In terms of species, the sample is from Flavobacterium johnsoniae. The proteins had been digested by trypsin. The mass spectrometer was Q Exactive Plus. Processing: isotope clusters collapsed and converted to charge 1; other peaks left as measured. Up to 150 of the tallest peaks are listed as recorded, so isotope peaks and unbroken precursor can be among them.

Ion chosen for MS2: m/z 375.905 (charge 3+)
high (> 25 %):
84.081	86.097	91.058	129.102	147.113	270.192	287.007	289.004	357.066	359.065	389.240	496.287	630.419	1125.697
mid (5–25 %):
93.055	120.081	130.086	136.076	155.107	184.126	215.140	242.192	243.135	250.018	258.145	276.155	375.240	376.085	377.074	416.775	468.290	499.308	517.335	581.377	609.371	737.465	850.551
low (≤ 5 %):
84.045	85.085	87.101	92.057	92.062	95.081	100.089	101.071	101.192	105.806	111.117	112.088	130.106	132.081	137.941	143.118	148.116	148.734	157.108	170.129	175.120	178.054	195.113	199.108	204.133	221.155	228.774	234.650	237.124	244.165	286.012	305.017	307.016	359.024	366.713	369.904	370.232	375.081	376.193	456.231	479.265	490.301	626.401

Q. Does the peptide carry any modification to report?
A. No, none.

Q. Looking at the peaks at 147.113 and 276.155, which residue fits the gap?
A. Observed 129.042, residue mass 129.043, matched to glutamate (E).

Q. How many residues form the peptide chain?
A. Residue count: 9.

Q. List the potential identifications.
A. RLPELKLEK
Probability correct: 99%
Not ruled out: none in contention

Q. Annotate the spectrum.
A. 147.113 y1+, 276.155 y2+, 389.240 y3+, 517.335 y4+, 630.419 y5+, 270.192 b2+, 184.126 b3++, 496.287 b4+, 609.371 b5+, 737.465 b6+, 850.551 b7+, 490.301 b8++, 129.102 y1-H2O+, 130.086 y1-NH3+, 258.145 y2-H2O+, 175.120 b3-H2O++, 479.265 b4-NH3+, 416.775 b7-H2O++, 468.290 a4+, 581.377 a5+, 369.904 prec-H2O+++, 370.232 prec-NH3+++, 1125.697 prec+, 84.045 imm. E-H2O, 84.081 imm. K-NH3, 86.097 imm. L/I, 112.088 imm. R-NH3, 85.085 imm. K-NH3 M+1, 87.101 imm. L/I M+1, 130.106 y1-H2O+ M+1, 148.116 y1+ M+1

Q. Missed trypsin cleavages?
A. The missed-cleavage count is 2, with no cut after R1 and K6.

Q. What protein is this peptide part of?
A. Beta-glucosidase (SAMN05444388_104193, A0A1M5MJ24), residues 500 to 508.

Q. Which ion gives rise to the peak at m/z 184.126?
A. The peak at m/z 184.126 is b3++: the first 3 residues (RLP), charge 2+.